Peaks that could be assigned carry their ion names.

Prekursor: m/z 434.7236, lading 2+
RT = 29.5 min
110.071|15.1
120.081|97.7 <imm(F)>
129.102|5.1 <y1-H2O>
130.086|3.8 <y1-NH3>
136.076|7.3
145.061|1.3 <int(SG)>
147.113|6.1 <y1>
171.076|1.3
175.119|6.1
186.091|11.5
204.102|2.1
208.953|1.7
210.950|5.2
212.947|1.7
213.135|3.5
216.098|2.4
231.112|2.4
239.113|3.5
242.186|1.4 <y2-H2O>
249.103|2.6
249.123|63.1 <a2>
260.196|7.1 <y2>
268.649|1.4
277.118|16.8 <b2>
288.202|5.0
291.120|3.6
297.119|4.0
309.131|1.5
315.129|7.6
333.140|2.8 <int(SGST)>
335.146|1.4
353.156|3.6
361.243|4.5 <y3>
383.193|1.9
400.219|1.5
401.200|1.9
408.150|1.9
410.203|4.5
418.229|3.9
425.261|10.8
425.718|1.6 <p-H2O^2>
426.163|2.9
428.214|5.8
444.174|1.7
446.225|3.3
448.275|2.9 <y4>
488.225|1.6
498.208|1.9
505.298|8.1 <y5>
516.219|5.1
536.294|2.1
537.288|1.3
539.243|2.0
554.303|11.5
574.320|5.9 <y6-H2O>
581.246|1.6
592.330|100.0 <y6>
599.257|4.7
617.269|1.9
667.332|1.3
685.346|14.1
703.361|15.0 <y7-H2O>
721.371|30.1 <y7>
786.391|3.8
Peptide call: FESGSTLK
Confidence in the match: 99%
Elemental formula: C38H61N9O14; Precursor mass error: -1.3 ppm; Bonds covered: 7 of 7; Protein: Ubiquitin carboxyl-terminal hydrolase isozyme L3 (UCHL3, P15374); Taxon: Homo sapiens; Order taken from the database: none

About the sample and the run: Sample organism: Homo sapiens. Acquired with HCD fragmentation.